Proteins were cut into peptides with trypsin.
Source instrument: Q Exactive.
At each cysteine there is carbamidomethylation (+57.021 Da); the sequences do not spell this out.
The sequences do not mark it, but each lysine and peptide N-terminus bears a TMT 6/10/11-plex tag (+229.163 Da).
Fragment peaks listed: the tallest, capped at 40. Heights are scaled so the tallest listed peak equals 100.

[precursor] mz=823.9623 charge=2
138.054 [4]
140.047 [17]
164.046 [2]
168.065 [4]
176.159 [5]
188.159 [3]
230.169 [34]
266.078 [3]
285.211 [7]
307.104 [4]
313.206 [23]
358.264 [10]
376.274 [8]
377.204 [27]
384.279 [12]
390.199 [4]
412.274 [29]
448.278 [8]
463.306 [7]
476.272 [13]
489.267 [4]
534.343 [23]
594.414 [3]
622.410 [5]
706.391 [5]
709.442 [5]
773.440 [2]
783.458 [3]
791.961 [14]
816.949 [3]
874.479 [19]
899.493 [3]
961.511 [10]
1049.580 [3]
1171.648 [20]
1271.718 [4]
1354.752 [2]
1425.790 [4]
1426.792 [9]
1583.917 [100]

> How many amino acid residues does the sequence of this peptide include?
Its length is 12 residues.

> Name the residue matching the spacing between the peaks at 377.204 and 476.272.
Here the gap is 99.068, a match for valine (V) with its residue mass of 99.068.

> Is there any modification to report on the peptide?
Yes, as follows: oxidation on M1.

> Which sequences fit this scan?
1. M(+15.99)VPISPAGDASK, 0.99

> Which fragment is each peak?
230.169 -> tag ion; 358.264 -> y1-H2O; 376.274 -> y1; 377.204 -> b1; 412.274 -> b2-CH4SO; 448.278 -> a2; 463.306 -> y2; 476.272 -> b2; 534.343 -> y3; 622.410 -> b4-CH4SO; 706.391 -> y5; 709.442 -> b5-CH4SO; 773.440 -> b5; 791.961 -> precursor-CH4SO++; 874.479 -> y7; 961.511 -> y8; 1049.580 -> b9-CH4SO; 1171.648 -> y10